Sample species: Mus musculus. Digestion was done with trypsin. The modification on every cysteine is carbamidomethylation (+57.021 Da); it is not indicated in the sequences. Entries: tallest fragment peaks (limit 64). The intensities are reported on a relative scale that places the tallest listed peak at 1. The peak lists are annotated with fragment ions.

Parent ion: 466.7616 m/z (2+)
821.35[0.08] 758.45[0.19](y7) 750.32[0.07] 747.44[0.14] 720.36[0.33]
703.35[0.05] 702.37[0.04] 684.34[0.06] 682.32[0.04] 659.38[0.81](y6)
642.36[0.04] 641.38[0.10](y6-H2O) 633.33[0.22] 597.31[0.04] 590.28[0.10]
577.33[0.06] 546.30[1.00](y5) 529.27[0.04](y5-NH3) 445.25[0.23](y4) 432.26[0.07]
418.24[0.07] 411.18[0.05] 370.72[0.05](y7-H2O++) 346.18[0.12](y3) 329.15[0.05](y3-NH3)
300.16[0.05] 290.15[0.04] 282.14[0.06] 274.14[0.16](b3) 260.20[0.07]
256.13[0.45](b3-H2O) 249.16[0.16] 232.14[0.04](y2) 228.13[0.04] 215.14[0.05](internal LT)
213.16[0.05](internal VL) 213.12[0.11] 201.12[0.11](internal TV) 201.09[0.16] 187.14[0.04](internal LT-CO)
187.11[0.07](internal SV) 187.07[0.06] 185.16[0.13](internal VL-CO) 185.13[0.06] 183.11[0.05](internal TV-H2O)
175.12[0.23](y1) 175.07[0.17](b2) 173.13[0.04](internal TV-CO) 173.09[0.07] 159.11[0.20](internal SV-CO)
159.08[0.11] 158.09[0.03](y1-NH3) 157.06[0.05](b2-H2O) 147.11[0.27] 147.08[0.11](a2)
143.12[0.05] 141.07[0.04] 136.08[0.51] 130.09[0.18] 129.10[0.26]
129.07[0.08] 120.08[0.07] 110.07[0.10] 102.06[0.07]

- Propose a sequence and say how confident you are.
  SSVLTVNGR
Estimated confidence: 0.99

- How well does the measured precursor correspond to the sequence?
  Calculated m/z 466.7616 implies an error of -0.1 ppm.

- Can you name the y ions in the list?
  y1, y2, y3, y4, y5, y6 and y7.

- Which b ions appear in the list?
  b2 and b3.

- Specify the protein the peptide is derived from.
  Transmembrane and immunoglobulin domain-containing protein 1 (Tmigd1, Q9D7L8), residues 27 to 35.